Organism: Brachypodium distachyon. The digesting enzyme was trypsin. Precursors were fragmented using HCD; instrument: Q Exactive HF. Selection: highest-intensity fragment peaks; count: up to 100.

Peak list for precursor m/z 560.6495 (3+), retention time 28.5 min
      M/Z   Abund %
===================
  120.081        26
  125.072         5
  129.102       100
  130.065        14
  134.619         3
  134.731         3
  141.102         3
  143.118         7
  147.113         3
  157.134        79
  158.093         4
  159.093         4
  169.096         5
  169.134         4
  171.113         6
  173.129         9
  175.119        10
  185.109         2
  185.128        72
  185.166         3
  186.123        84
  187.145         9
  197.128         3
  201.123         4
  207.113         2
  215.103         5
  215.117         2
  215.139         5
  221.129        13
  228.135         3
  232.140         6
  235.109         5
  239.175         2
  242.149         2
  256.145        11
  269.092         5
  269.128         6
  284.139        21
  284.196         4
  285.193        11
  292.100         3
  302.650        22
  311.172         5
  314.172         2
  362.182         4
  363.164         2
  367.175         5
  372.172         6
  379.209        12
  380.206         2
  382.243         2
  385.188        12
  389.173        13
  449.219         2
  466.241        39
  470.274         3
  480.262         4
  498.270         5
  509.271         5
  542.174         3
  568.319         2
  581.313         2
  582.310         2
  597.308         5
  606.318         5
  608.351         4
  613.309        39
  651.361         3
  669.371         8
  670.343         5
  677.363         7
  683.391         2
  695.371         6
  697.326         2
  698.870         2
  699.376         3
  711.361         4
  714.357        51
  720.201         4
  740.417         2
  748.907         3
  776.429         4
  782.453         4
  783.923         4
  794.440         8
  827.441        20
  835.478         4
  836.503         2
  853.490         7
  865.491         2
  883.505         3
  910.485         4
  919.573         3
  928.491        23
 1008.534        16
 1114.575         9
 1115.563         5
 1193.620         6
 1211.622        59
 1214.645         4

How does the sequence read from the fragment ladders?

Neutral mass 1678.927 Da (precursor m/z 560.6495, 3+).

The y series goes from the C-terminus, and its starting value is water plus a proton (19.018):
y1 175.119: +156.101 = R
y2 232.140: +57.021 = G
y3 379.209: +147.069 = F
y4 466.241: +87.032 = S
y5 613.309: +147.068 = F
y6 714.357: +101.048 = T
y7 827.441: +113.084 = L/I
y8 928.491: +101.050 = T
y9 1114.575: +186.084 = W
y10 1211.622: +97.047 = P
From the final y ion to the whole peptide (MH+): 468.31 = a gap of unknown composition

Here is the b series, read from the N-terminus and starting from a proton (1.007):
b2 185.128: +184.121 = a gap (could be A + L/I, in either order)
b3 284.196: +99.068 = V
b? 853.490: +569.294 = a gap of unknown composition

b 284.196 plus y 1211.622 differs from the neutral mass plus two protons by 185.12 = a gap (could be G + K, in either order)

So far the sequence reads (184.121 Da)V(185.12 Da)PWTLTFSFGR, with masses in place of the unread parts. Mass does not tell L from I, so L stands for either.

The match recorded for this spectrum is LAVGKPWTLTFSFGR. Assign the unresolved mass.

LA accounts for the 184.121 gap (calc. 184.121).
GK accounts for the 185.12 gap (calc. 185.116).
Total: 1678.920 Da calculated, 1678.927 Da from the precursor.

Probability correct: 0.99
Explained peaks: y_1 at 175.12, y_2 at 232.14, y_3 at 379.21, y_4 at 466.24, y_5 at 613.31, y_6 at 714.36, y_7 at 827.44, y_8 at 928.49, y_9 at 1114.58, y_10 at 1211.62, y_10++ at 606.32, y_12++ at 698.87, y_14++ at 783.92, b_2 at 185.13, b_3 at 284.20, b_8 at 853.49, b_12++ at 651.36, y_1-NH3 at 158.09, y_2-NH3 at 215.12, y_3-NH3 at 362.18, y_4-NH3 at 449.22, y_6-NH3 at 697.33, y_8-H2O at 910.49, y_10-H2O at 1193.62, y_10-H2O++ at 597.31, b_8-H2O at 835.48, a_2 at 157.13, int(AV-CO) at 143.12, int(AV) at 171.11, int(GK) at 186.12, int(TL-CO) at 187.15, int(TL-H2O) at 197.13, int(FS-CO) at 207.11, int(TL) at 215.14, int(AVG) at 228.14, int(FS) at 235.11, int(PW-CO) at 256.15, int(PW) at 284.14, int(VGK) at 285.19, int(PWT-H2O) at 367.18, int(VGKP) at 382.24, int(PWT) at 385.19, int(PWTL) at 498.27, Imm-F at 120.08, Imm-W at 159.09, y_12++ isotope at 699.38